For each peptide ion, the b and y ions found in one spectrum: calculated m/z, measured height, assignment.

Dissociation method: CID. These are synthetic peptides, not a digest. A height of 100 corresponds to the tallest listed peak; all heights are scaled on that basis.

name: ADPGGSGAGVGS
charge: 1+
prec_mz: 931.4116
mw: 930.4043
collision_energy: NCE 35
mz: [447.220, 534.252, 542.221, 591.273, 613.258, 648.295, 670.279, 745.348, 769.348, 826.369]
rel: [2, 2, 2, 1, 18, 1, 6, 100, 90, 20]
annotation: ["y6", "y7", "b7", "y8", "b8", "y9", "b9", "y10", "b10", "b11"]

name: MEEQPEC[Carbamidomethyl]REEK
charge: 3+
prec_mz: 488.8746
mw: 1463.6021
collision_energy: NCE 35
mz: [261.090, 276.155, 361.169, 390.133, 474.216, 518.192, 530.713, 538.245, 595.234, 602.767, 615.244, 659.756, 667.288, 947.425]
rel: [16, 3, 6, 4, 25, 3, 3, 8, 7, 100, 2, 5, 92, 2]
annotation: ["b2", "y2", "y5++", "b3", "y7++", "b4", "b8++", "y8++", "b9++", "y9++", "b5", "b10++", "y10++", "y7"]

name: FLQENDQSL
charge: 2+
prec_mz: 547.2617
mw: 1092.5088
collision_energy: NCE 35
mz: [219.134, 261.160, 347.193, 389.218, 462.219, 518.261, 576.262, 632.304, 705.305, 747.331, 833.364, 875.389, 946.448, 962.421]
rel: [65, 13, 13, 61, 63, 61, 41, 83, 57, 26, 7, 100, 15, 74]
annotation: ["y2", "b2", "y3", "b3", "y4", "b4", "y5", "b5", "y6", "b6", "y7", "b7", "y8", "b8"]

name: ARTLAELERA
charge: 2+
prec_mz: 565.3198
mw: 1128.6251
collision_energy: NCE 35
mz: [228.146, 246.156, 329.193, 375.199, 442.277, 442.745, 488.283, 513.314, 520.796, 529.801, 617.325, 642.357, 688.362, 755.441, 801.446, 884.484, 902.494]
rel: [2, 8, 1, 2, 1, 3, 19, 5, 23, 100, 5, 20, 9, 7, 7, 19, 14]
annotation: ["b2", "y2", "b3", "y3", "b4", "b8++", "y4", "b5", "b9++", "y9++", "y5", "b6", "y6", "b7", "y7", "b8", "y8"]

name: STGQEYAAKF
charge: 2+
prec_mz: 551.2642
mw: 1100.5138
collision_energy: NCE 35
mz: [166.086, 189.087, 294.181, 365.218, 374.167, 428.714, 436.255, 457.224, 468.725, 503.210, 507.748, 599.319, 666.273, 728.361, 737.310, 808.347, 856.420, 913.441, 936.442]
rel: [21, 23, 86, 35, 14, 6, 39, 17, 50, 31, 13, 34, 26, 34, 23, 100, 10, 90, 81]
annotation: ["y1", "b2", "y2", "y3", "b4", "y7++", "y4", "y8++", "b9++", "b5", "y9++", "y5", "b6", "y6", "b7", "b8", "y7", "y8", "b9"]

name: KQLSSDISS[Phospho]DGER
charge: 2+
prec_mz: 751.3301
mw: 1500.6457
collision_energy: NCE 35
mz: [257.161, 304.162, 361.183, 365.624, 370.245, 422.166, 430.230, 457.277, 476.210, 479.679, 513.729, 523.195, 544.309, 566.711, 571.242, 599.753, 623.253, 643.208, 659.336, 664.274, 687.283, 730.240, 772.420, 843.324, 859.452, 958.351, 1026.450, 1045.383, 1132.415, 1141.477, 1198.499, 1245.500, 1327.541, 1373.558]
rel: [10, 3, 100, 1, 24, 3, 4, 12, 39, 1, 16, 3, 8, 2, 5, 6, 10, 24, 67, 4, 85, 36, 36, 34, 15, 14, 15, 29, 51, 35, 3, 34, 10, 1]
annotation: ["b2", "y2", "y3", "y6++", "b3", "y7++", "b8++", "b4", "y4", "y8++", "b9++", "y9++", "b5", "y10++", "b10++", "b11++", "y11++", "y5", "b6", "b12++", "y12++", "y6", "b7", "y7", "b8", "y8", "b9", "y9", "y10", "b10", "b11", "y11", "b12", "y12"]

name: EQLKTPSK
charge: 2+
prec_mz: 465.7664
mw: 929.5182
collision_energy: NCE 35
mz: [331.198, 392.714, 432.245, 560.340, 673.424]
rel: [50, 25, 75, 50, 100]
annotation: ["y3", "b7++", "y4", "y5", "y6"]

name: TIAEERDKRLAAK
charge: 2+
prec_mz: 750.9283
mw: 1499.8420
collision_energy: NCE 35
mz: [402.271, 415.219, 479.301, 544.261, 550.296, 558.372, 606.838, 642.357, 677.875, 686.467, 700.362, 801.494, 815.389, 943.484]
rel: [1, 2, 3, 8, 2, 11, 1, 3, 12, 100, 3, 2, 43, 1]
annotation: ["y4", "b4", "y8++", "b5", "b9++", "y5", "b10++", "b11++", "b12++", "y6", "b6", "y7", "b7", "b8"]

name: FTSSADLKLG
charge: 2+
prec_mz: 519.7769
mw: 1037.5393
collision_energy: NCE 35
mz: [189.123, 249.123, 317.218, 395.719, 423.187, 425.719, 430.302, 446.243, 482.261, 494.225, 545.329, 609.251, 616.366, 703.398, 722.336, 790.430, 850.430, 891.478]
rel: [10, 28, 11, 5, 3, 4, 9, 100, 30, 6, 15, 4, 12, 8, 7, 65, 23, 3]
annotation: ["y2", "b2", "y3", "y8++", "b4", "b8++", "y4", "y9++", "b9++", "b5", "y5", "b6", "y6", "y7", "b7", "y8", "b8", "y9"]

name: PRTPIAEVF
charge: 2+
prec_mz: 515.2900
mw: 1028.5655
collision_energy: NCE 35
mz: [166.086, 254.161, 265.155, 318.695, 355.209, 383.216, 394.197, 432.751, 465.234, 565.346, 636.383, 675.371, 765.425, 776.419, 864.494]
rel: [6, 2, 11, 3, 2, 44, 2, 100, 3, 12, 11, 2, 59, 2, 25]
annotation: ["y1", "b2", "y2", "b6++", "b3", "b7++", "y3", "b8++", "y4", "b5", "b6", "y6", "b7", "y7", "b8"]

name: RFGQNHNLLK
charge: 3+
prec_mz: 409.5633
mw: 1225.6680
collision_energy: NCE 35
mz: [147.113, 260.197, 312.695, 361.198, 369.716, 370.683, 373.281, 427.704, 462.257, 484.246, 487.324, 489.257, 540.789, 603.300, 624.383, 740.359]
rel: [9, 3, 5, 3, 2, 9, 2, 28, 3, 100, 11, 5, 33, 7, 4, 1]
annotation: ["y1", "y2", "y5++", "b3", "y6++", "b6++", "y3", "b7++", "y8++", "b8++", "y4", "b4", "b9++", "b5", "y5", "b6"]

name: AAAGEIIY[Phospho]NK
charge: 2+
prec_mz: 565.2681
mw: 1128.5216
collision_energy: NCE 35
mz: [214.119, 261.156, 271.140, 400.183, 458.712, 494.231, 504.185, 513.267, 529.750, 617.269, 626.351, 730.354, 859.396, 869.380, 916.418, 983.423, 987.455]
rel: [6, 8, 4, 27, 1, 70, 80, 58, 8, 100, 54, 76, 11, 13, 33, 4, 21]
annotation: ["b3", "y2", "b4", "b5", "y7++", "y8++", "y3", "b6", "y9++", "y4", "b7", "y5", "y6", "b8", "y7", "b9", "y8"]

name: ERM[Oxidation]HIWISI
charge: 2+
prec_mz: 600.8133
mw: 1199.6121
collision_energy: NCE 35
mz: [219.134, 332.218, 342.168, 433.186, 435.208, 491.750, 518.297, 535.266, 536.292, 570.245, 631.381, 683.329, 869.409, 982.493]
rel: [6, 4, 3, 3, 31, 100, 11, 46, 5, 11, 1, 31, 15, 9]
annotation: ["y2", "y3", "b5++", "b3", "b6++", "b7++", "y4", "b8++", "y8++", "b4", "y5", "b5", "b6", "b7"]

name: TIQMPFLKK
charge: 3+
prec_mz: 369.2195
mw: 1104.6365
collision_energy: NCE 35
mz: [215.139, 316.710, 343.198, 382.230, 446.260, 502.802, 632.413]
rel: [17, 2, 2, 8, 100, 7, 4]
annotation: ["b2", "y5++", "b3", "y6++", "y7++", "y8++", "y5"]